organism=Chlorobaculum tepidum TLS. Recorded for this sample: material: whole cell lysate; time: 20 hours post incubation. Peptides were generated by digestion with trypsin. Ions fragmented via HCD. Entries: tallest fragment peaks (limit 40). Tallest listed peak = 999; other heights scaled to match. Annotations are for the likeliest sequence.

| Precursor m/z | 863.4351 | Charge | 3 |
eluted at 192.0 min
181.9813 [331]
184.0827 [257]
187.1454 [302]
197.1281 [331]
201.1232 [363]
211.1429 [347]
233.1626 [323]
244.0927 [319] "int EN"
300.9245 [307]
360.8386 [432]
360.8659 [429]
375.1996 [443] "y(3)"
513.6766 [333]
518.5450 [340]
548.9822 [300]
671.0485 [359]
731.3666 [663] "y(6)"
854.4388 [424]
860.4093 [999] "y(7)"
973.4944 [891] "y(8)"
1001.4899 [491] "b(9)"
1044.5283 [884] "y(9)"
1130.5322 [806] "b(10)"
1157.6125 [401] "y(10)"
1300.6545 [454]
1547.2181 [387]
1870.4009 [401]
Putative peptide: (pyro)-QFVADSEKLEVAMLAIENELAER [90%]
Elemental formula: C113H182N28O39S
Precursor error: -0.2 ppm
Backbone bonds with an ion: 8 of 22
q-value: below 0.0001
From protein: UvrABC system protein B (uvrB, Q8KC79)
Protein's organism: Chlorobaculum tepidum
Order taken from the database: Q1-L9, V11-M13, N18-L20, A21-R23